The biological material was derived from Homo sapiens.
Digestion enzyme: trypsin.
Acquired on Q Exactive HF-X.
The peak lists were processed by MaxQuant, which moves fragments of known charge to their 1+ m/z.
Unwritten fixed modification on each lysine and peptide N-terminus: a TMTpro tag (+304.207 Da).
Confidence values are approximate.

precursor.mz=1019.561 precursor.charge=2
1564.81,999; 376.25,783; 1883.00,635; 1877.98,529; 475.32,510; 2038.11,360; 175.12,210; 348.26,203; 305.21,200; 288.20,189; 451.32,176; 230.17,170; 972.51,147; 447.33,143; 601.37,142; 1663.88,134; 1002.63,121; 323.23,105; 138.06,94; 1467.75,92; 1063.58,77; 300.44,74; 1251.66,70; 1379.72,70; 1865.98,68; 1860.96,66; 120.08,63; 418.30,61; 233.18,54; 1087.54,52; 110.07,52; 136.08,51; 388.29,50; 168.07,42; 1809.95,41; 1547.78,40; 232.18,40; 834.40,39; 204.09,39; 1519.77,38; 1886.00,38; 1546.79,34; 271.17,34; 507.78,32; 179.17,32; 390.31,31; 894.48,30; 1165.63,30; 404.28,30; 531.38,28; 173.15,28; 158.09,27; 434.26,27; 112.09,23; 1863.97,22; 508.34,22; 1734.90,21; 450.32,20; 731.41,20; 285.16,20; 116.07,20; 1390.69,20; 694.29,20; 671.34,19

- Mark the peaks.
  y1 +R at 175.12, y2 +L at 288.20, y5 +ALE at 601.37, y9 at 1063.58, y11 +ST at 1251.66, y13 +GA at 1379.72, b1 +A at 376.25, b2 +V at 475.32, y1-NH3 at 158.09, a1 at 348.26, a2 at 447.33, precursor at 2038.11, immonium R-NH3 at 112.09, immonium Y at 136.08, tag ion at 305.21

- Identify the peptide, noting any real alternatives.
  AVPSGASTGIYEALELR (confident, 99%)

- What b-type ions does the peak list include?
  b1 and b2.

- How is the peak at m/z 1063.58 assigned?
  The ion y9 accounts for m/z 1063.58: the last 9 residues (GIYEALELR), charge 1+.

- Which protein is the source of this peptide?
  Gamma-enolase (ENO2, P09104), residues 34 to 50; the same sequence is also encoded elsewhere (other genes: 2).

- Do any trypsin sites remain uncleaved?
  No, none.